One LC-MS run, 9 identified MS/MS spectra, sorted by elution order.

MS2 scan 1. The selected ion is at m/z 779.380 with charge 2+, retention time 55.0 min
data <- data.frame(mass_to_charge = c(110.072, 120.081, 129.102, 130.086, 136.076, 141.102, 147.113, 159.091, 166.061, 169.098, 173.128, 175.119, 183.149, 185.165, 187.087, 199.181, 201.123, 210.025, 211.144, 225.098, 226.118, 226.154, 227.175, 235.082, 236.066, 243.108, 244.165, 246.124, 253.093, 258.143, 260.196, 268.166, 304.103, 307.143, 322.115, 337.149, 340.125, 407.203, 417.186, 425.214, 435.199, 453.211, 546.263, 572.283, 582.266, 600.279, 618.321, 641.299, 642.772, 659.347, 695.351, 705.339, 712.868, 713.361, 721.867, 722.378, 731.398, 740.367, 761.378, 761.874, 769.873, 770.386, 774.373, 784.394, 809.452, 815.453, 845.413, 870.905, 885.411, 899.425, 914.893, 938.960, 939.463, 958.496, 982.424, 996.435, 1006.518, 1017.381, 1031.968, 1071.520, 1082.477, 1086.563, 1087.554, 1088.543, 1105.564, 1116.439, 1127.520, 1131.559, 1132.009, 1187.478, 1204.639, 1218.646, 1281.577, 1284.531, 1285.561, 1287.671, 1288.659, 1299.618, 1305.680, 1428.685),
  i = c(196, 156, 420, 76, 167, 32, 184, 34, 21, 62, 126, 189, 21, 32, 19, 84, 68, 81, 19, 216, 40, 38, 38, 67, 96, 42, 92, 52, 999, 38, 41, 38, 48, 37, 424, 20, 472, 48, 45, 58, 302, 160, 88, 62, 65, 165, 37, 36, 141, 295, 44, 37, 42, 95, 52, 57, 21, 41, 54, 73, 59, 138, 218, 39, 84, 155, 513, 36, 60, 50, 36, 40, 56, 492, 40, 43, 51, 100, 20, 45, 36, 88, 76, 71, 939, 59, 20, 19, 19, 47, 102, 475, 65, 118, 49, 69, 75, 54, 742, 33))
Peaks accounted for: 253.093 -> b2 | 1105.564 -> y9 | 1305.680 -> y11 | 845.413 -> y7 | 958.496 -> y8 | 1218.646 -> y10 | 340.125 -> b3 | 322.115 -> b3-H2O | 435.199 -> b4-H2O | 659.347 -> y5 | 774.373 -> y6 | 225.098 -> a2 | 110.072 -> immonium H | 175.119 -> y1 | 600.279 -> b5 | 453.211 -> b4 | 120.081 -> immonium F | 770.386 -> precursor-H2O^2+ | 173.128 -> int SI-CO | 236.066 -> b2-NH3 | 713.361 -> b6 | 546.263 -> y4 | 1087.554 -> y9-H2O | 1288.659 -> y11-NH3 | 1088.543 -> y9-NH3 | 1287.671 -> y11-H2O | 201.123 -> int SI | 235.082 -> b2-H2O | 582.266 -> b5-H2O | 572.283 -> a5 | 425.214 -> a4 | 721.867 -> y12^2+ | 899.425 -> b8 | 695.351 -> b6-H2O | 243.108 -> int NQ | 712.868 -> y12-H2O^2+ | 784.394 -> b7
Candidate: N[Deamidated]HSIFLADINQER - 0.90

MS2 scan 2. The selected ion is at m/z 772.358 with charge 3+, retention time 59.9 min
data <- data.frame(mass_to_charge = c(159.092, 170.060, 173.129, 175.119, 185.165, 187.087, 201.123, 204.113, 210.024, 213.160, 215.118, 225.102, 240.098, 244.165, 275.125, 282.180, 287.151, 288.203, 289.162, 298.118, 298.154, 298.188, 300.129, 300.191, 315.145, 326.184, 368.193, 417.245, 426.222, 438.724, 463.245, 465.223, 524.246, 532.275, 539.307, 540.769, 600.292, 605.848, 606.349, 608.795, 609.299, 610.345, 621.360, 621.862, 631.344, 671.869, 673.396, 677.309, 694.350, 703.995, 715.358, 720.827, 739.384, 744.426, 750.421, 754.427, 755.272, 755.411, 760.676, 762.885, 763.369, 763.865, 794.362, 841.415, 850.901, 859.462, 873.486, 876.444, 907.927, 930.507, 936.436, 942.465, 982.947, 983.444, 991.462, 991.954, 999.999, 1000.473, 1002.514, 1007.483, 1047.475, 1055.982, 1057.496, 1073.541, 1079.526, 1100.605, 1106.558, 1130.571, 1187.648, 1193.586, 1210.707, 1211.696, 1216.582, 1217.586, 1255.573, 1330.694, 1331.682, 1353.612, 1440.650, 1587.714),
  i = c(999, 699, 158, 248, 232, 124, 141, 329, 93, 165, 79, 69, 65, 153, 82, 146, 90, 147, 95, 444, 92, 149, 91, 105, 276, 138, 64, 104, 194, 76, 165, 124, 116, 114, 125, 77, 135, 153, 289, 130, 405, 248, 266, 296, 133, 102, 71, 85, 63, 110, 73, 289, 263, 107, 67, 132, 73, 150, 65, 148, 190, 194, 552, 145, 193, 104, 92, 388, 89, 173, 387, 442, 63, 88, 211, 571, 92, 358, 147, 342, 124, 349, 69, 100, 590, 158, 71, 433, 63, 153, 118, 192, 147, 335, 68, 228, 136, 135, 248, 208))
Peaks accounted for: 159.092 -> immonium W | 991.954 -> y17-NH3^2+ | 794.362 -> y13^2+ | 298.118 -> b2-NH3 | 876.444 -> y7 | 936.436 -> y16^2+ | 1000.473 -> y17^2+ | 1055.982 -> y18-NH3^2+ | 1007.483 -> y8 | 720.827 -> y12^2+ | 315.145 -> b2 | 739.384 -> y6 | 610.345 -> y5 | 175.119 -> y1 | 1440.650 -> y12 | 991.462 -> y17-H2O^2+ | 1587.714 -> y13 | 426.222 -> y3 | 850.901 -> y14^2+ | 1193.586 -> y10 | 1353.612 -> y11 | 539.307 -> y4 | 289.162 -> y2 | 300.129 -> int QGN | 287.151 -> a2 | 907.927 -> y15^2+ | 677.309 -> y11^2+ | 438.724 -> y7^2+ | 1106.558 -> y9
Candidate: WQQGNIFSC[Carbamidomethyl]SVMHEALHNR with an M+1 precursor - 0.90

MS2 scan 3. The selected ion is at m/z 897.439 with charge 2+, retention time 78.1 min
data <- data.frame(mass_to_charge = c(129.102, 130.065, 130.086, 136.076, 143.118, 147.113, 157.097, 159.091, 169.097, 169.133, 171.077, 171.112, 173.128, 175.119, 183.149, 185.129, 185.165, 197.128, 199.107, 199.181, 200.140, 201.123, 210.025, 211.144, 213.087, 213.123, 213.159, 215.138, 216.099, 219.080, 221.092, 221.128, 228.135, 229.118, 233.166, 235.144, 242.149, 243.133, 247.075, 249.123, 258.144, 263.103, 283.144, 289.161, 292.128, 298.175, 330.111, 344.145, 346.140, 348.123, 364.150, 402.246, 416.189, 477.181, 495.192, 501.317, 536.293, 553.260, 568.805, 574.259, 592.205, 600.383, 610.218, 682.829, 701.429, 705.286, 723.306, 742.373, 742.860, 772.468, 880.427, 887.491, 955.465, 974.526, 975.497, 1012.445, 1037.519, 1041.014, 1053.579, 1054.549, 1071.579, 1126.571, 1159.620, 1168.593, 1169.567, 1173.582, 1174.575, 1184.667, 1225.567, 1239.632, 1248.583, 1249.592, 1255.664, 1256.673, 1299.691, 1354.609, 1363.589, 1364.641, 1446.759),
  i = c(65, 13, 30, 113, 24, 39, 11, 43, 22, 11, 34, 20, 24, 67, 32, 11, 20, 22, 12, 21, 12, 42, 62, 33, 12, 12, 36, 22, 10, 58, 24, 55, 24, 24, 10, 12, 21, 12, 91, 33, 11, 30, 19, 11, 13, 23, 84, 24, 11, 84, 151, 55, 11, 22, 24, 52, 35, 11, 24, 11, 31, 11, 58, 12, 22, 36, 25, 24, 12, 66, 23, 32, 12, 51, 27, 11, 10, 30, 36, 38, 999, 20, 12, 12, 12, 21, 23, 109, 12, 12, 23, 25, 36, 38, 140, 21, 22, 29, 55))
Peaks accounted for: 1071.579 -> y10 | 364.150 -> int TFD | 1299.691 -> y12 | 1184.667 -> y11 | 247.075 -> b2 | 330.111 -> b3-H2O | 348.123 -> b3 | 175.119 -> y1 | 772.468 -> y7 | 610.218 -> b5 | 219.080 -> a2 | 402.246 -> y3 | 1446.759 -> y13 | 221.128 -> int TF-CO | 501.317 -> y4 | 974.526 -> y9 | 201.123 -> int TV | 1054.549 -> y10-NH3 | 705.286 -> b6-H2O | 213.159 -> int VL | 536.293 -> y10^2+ | 211.144 -> int LP | 249.123 -> int TF | 183.149 -> int LP-CO | 887.491 -> y8 | 592.205 -> b5-H2O | 263.103 -> int FD | 723.306 -> b6 | 229.118 -> int DL | 173.128 -> int TV-CO | 495.192 -> b4 | 228.135 -> int LN | 298.175 -> int LPS | 477.181 -> b4-H2O | 701.429 -> y6 | 185.165 -> int VL-CO | 200.140 -> int LN-CO | 346.140 -> int TFD-H2O | 600.383 -> y5 | 289.161 -> y2
Candidate: N[Deamidated]MTFDLPSDATVVLNR - 0.99

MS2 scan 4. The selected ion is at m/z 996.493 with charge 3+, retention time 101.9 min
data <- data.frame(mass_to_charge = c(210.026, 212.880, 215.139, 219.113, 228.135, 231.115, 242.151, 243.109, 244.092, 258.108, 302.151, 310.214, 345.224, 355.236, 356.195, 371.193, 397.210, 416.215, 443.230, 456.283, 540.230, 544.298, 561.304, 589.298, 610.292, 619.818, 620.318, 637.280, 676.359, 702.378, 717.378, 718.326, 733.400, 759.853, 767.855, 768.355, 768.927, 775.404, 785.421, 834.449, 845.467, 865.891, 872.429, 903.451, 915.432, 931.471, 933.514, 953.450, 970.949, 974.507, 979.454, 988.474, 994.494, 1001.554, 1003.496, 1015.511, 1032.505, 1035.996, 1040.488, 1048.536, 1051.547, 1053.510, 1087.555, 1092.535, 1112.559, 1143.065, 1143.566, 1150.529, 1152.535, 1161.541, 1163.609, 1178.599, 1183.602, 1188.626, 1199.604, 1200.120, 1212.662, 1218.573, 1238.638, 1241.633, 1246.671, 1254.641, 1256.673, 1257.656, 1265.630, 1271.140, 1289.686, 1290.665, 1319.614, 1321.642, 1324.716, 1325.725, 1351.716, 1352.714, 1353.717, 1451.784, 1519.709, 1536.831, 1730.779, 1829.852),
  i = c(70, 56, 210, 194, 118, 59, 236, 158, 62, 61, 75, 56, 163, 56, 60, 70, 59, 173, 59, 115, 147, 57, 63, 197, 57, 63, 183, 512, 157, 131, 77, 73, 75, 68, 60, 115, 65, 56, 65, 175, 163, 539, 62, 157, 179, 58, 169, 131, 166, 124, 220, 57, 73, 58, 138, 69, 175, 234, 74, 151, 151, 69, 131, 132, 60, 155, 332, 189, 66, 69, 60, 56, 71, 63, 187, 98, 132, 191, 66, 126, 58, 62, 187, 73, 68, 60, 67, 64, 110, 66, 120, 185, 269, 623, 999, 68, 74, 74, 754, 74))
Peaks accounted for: 1730.779 -> y15 | 865.891 -> y15^2+ | 1143.566 -> y20^2+ M+1 | 1035.996 -> y18^2+ | 979.454 -> y17^2+ | 589.298 -> b6 | 219.113 -> b2 | 1218.573 -> y10 | 1199.604 -> b22^2+ | 915.432 -> y16^2+ | 1032.505 -> y9 | 970.949 -> y17-NH3^2+ | 345.224 -> y3 | 903.451 -> y8 | 1143.065 -> y20^2+ | 1092.535 -> y19^2+ | 702.378 -> b7 | 456.283 -> int TLLQ | 1829.852 -> y16 | 371.193 -> int AGEL | 759.853 -> y13^2+ | 1451.784 -> b14-NH3 | 1321.642 -> b24^2+ | 785.421 -> b8-H2O | 561.304 -> a6 | 258.108 -> int AGE | 443.230 -> y4-NH3 | 355.236 -> int LLQ
Candidate: FAAGELITLLQVPDGGWWEGEKEDGLR with an M+1 precursor - 0.90

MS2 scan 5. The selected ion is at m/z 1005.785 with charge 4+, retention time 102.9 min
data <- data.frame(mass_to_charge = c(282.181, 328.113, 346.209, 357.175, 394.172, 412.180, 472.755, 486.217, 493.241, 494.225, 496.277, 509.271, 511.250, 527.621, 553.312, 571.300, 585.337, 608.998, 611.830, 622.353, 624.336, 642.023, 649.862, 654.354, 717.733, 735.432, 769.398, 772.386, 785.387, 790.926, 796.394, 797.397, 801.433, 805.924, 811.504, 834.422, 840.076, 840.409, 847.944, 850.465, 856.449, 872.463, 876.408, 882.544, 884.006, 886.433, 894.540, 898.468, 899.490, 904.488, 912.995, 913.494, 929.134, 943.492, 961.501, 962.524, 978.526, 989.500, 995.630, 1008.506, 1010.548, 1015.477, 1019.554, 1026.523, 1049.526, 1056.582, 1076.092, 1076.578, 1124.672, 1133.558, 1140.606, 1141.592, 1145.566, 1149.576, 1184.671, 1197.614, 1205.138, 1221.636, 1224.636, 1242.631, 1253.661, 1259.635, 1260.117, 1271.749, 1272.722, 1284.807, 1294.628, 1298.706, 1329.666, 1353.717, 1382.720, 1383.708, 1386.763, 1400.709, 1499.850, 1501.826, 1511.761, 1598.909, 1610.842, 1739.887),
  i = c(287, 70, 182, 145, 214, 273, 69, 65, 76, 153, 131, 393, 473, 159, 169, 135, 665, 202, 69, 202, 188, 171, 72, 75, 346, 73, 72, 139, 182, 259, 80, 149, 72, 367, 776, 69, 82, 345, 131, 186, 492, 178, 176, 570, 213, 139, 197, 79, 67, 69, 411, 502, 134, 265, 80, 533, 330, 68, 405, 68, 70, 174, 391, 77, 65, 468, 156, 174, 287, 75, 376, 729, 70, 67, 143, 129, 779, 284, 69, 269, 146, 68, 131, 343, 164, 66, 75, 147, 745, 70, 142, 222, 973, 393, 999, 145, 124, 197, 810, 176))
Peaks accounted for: 1610.842 -> y14 | 1205.138 -> b22^2+ | 1329.666 -> y11 | 1141.592 -> y9 | 962.524 -> b18^2+ | 913.494 -> b17^2+ M+1 | 856.449 -> b16^2+ | 1056.582 -> b10 | 912.995 -> b17^2+ | 1400.709 -> y12 | 509.271 -> y4 | 1019.554 -> b19^2+ | 1140.606 -> b21^2+ | 805.924 -> y14^2+ | 717.733 -> b20^3+ | 978.526 -> y8 | 282.181 -> int IPA | 1242.631 -> y10 | 943.492 -> b9 | 790.926 -> b15^2+ | 608.998 -> b17^3+ | 622.353 -> y5 | 850.465 -> y7 | 346.209 -> y3 | 872.463 -> b8 | 1739.887 -> y15 | 642.023 -> b18^3+ | 553.312 -> b5 | 527.621 -> b15^3+ | 1076.092 -> b20^2+ | 797.397 -> y14-NH3^2+ | 1298.706 -> b12 | 1253.661 -> b23^2+ | 357.175 -> int NLE | 1184.671 -> b11 | 571.300 -> y9^2+ | 847.944 -> b16-NH3^2+ | 961.501 -> y8-NH3 | 654.354 -> b6 | 735.432 -> y6 | 649.862 -> b12^2+ | 801.433 -> b7 | 1010.548 -> b19-H2O^2+ | 1224.636 -> y10-H2O | 904.488 -> b17-NH3^2+ | 486.217 -> int NLEE
Candidate: RIPADTFAALKNPNAMLVNLEEPLASTYQDILYQAK with an M+1 precursor - 0.90

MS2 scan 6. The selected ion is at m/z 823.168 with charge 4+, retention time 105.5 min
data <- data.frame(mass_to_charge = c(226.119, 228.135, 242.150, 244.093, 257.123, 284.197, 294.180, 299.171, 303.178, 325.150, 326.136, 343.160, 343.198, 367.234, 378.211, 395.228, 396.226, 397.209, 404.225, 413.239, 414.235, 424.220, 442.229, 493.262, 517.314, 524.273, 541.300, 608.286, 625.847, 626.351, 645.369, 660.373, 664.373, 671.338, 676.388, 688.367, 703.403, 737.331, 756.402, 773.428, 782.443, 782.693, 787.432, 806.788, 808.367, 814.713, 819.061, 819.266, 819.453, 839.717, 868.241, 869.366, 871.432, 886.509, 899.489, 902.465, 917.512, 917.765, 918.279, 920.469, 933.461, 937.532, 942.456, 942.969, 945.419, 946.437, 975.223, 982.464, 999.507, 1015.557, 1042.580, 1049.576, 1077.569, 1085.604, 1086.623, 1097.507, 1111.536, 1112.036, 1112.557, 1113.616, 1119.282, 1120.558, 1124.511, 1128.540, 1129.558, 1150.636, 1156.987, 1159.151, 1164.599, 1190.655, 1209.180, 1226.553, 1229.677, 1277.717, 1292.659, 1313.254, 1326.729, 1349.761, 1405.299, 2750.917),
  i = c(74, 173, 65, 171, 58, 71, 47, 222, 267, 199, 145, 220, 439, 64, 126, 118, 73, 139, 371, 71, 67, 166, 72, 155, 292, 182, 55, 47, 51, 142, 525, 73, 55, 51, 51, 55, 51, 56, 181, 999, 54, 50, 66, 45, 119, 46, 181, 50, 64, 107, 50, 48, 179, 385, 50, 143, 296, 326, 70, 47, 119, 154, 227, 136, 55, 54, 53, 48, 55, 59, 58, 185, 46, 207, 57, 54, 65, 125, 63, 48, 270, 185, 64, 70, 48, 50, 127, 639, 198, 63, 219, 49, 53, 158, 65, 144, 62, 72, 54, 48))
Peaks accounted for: 773.428 -> y7 | 645.369 -> y6 | 343.198 -> int QLT | 886.509 -> y8 | 404.225 -> y4 | 517.314 -> y5 | 303.178 -> y3 | 942.456 -> b17^2+ | 299.171 -> b3 | 1164.599 -> y10 | 1049.576 -> y9 | 1120.558 -> b20^2+ | 524.273 -> b5-NH3 | 756.402 -> y7-NH3 | 244.093 -> int NE | 902.465 -> b8 | 378.211 -> y7-H2O^2+ | 1112.036 -> b20-NH3^2+ | 933.461 -> b17-H2O^2+ | 395.228 -> b4-NH3 | 660.373 -> a6 | 413.239 -> int GLLE | 284.197 -> int GLL | 1128.540 -> y20-H2O^2+ | 787.432 -> b7 | 1292.659 -> y11 | 242.150 -> int IQ | 1111.536 -> b20-H2O^2+ | 1015.557 -> b9 | 257.123 -> int QQ | 541.300 -> b5 | 688.367 -> b6 | 671.338 -> b6-NH3
Candidate: QGLLEFVDITATNHTNEIQDYLQQLTGAR with an M+1 precursor - 0.90

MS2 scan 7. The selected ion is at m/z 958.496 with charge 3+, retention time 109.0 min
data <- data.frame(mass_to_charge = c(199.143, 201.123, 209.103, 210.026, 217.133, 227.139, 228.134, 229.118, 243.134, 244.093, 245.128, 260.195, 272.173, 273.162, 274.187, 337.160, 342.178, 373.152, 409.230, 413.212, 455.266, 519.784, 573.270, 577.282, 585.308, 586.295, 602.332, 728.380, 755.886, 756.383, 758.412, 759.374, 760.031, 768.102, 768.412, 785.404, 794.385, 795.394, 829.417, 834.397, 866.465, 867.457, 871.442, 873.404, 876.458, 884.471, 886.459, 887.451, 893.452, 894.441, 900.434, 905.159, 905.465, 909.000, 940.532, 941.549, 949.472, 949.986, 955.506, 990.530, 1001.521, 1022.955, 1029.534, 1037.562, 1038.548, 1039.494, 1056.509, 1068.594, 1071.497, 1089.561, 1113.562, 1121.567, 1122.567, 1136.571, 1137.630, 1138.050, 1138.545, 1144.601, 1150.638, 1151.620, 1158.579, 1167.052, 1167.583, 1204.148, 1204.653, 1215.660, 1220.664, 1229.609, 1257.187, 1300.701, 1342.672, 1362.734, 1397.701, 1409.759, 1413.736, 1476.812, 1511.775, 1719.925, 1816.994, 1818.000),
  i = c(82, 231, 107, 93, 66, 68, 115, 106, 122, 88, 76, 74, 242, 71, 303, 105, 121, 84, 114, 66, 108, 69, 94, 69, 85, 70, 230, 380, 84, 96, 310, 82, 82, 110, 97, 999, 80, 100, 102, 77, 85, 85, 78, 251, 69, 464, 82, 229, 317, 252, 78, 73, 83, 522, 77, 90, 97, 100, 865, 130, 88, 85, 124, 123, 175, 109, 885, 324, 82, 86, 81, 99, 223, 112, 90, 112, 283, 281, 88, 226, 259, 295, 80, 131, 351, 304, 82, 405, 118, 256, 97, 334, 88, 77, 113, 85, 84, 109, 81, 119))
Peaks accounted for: 785.404 -> y7 | 1056.509 -> b9 | 955.506 -> y9 | 909.000 -> y16^2+ | 884.471 -> y8 | 728.380 -> y6 | 1362.734 -> y12 | 1068.594 -> y10 | 893.452 -> b8 | 1215.660 -> y11 | 894.441 -> b15-NH3^2+ | 272.173 -> y2 | 201.123 -> int EV-CO | 602.332 -> int PPFLF | 990.530 -> y17^2+ | 243.134 -> int LE | 1818.000 -> y16 M+1 | 228.134 -> int AVG | 409.230 -> y3 | 1039.494 -> b9-NH3 | 1719.925 -> y15 | 455.266 -> int PPFL | 209.103 -> b2 | 229.118 -> int EV | 337.160 -> b3 | 829.417 -> b14^2+ | 795.394 -> b7 M+1 | 756.383 -> b13^2+ M+1 | 1397.701 -> b12 | 867.457 -> y8-NH3 | 755.886 -> b13^2+ | 1816.994 -> y16 | 794.385 -> b7 | 245.128 -> int PF | 577.282 -> b10^2+ | 217.133 -> int PF-CO
Candidate: AHQNTLEVYPPFLFFLAVGGVYHPR with an M+1 precursor - 0.90

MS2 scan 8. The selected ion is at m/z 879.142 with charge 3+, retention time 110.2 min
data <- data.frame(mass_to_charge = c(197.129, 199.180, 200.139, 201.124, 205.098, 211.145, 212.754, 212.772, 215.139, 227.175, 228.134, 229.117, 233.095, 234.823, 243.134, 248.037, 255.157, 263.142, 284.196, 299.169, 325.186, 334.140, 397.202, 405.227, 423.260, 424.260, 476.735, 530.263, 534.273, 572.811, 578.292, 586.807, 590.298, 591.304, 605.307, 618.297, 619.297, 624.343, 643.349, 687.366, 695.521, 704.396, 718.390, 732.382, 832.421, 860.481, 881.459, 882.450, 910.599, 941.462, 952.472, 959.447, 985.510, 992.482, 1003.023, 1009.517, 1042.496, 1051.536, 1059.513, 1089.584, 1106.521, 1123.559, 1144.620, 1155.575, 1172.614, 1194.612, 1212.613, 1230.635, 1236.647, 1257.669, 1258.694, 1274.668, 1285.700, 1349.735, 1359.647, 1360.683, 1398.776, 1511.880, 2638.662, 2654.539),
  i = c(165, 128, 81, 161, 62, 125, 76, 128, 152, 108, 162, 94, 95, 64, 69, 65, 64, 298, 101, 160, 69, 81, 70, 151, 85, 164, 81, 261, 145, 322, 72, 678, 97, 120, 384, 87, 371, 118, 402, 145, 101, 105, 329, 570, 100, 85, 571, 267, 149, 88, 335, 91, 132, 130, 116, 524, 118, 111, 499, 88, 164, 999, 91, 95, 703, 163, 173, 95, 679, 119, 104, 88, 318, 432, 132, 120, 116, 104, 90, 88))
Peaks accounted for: 1123.559 -> y9 | 1172.614 -> b10 | 1236.647 -> y10 | 586.807 -> b10^2+ | 881.459 -> y7 | 1009.517 -> y8 | 1059.513 -> b9 | 1349.735 -> y11 | 643.349 -> b11^2+ | 605.307 -> y5 | 718.390 -> y6 | 1285.700 -> b11 | 530.263 -> b9^2+ | 1106.521 -> y9-NH3 | 228.134 -> int LN | 201.124 -> int DI-CO | 405.227 -> y3 | 534.273 -> y4 | 992.482 -> y8-NH3 | 199.180 -> int II-CO | 1042.496 -> b9-NH3 | 1398.776 -> b12 | 227.175 -> int II | 1511.880 -> b13 | 284.196 -> int IGI | 1155.575 -> b10-NH3 | 1230.635 -> b21^2+ | 229.117 -> int DI | 1144.620 -> a10 | 200.139 -> int LN-CO | 578.292 -> b10-NH3^2+
Candidate: QFLNRDDIGIILINQYIAEMVR with an M+1 precursor - 0.90

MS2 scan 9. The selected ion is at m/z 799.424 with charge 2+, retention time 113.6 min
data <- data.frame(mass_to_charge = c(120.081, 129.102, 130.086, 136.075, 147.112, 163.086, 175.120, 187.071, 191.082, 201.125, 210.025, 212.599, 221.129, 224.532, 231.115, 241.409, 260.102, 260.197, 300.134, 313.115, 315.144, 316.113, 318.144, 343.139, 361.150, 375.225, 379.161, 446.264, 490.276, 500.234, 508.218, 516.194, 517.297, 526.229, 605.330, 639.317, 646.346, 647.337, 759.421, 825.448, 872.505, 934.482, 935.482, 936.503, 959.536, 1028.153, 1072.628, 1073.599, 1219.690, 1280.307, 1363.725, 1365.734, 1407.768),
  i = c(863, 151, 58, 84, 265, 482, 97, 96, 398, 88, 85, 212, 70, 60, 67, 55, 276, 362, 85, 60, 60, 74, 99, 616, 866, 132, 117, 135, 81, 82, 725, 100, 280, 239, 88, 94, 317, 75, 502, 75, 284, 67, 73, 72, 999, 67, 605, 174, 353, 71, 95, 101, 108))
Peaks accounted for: 959.536 -> y9 | 361.150 -> b3-H2O | 120.081 -> immonium F | 508.218 -> b4-H2O | 1072.628 -> y10 | 759.421 -> y7 | 163.086 -> a1 | 191.082 -> b1 | 260.197 -> y2 | 1219.690 -> y11 | 646.346 -> y6 | 872.505 -> y8 | 517.297 -> y5 | 260.102 -> b2-H2O | 147.112 -> y1 | 526.229 -> b4 | 129.102 -> y1-H2O | 446.264 -> y4 | 375.225 -> y3 | 379.161 -> b3 | 1407.768 -> y13 | 187.071 -> int AD | 639.317 -> b5 | 201.125 -> int LS | 130.086 -> y1-NH3
Candidate: [Carbamyl]-FSTFLSLLEAADLK - 0.99

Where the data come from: Species of origin: Homo sapiens. The sample: material: lung tissue; clinical group: lung adenocarcinoma tumor; method: nanoLC-MS/MS, Q Exactive Plus, data-dependent, label-free. Proteins were cut into peptides with trypsin. Fragmentation method: HCD.